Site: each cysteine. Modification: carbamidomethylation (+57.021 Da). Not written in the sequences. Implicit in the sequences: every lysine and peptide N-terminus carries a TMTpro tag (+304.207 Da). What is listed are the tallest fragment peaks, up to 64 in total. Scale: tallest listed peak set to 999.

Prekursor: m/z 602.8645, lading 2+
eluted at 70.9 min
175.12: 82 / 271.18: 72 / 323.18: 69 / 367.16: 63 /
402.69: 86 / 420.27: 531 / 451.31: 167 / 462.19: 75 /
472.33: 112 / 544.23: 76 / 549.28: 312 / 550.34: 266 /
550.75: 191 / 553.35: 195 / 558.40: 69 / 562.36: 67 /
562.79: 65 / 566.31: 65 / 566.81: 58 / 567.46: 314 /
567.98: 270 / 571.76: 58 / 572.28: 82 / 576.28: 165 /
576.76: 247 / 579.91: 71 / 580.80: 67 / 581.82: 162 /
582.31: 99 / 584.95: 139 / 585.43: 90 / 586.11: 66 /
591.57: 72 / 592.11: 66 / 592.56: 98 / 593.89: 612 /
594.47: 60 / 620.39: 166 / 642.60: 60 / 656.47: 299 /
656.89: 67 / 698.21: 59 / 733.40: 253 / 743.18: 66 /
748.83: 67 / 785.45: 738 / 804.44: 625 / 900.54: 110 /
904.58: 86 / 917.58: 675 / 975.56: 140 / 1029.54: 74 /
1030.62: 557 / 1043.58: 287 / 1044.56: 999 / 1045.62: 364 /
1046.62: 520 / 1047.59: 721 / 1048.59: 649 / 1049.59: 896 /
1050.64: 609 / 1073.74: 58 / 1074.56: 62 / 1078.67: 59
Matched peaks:
175.12  y1
472.33  y4
585.43  y5
656.47  y6
785.45  y7
420.27  b1
549.28  b2
620.39  b3
733.40  b4
804.44  b5
917.58  b6
1030.62  b7
271.18  y2-NH3
593.89  parent-H2O++
Assignment: DEALAIIR
Chance of being right: 0.90
Could also be: DEALAILR [0.10]
Explained intensity: 35%; Bond coverage: 7 of 7; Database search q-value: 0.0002; Measured neutral mass: 1203.714 Da; Order not fixed by the main ion series: none

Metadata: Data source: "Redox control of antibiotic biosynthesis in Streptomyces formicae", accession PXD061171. The sample under study is from Streptomyces formicae. Sample details: material: whole-cell biomass; medium: SFM agar; time: 5 days growth. Protease used: trypsin. For these measurements the instrument was Orbitrap Eclipse and fragmentation was done by CID. Fragments were measured at unit resolution, so match them within 0.5 m/z.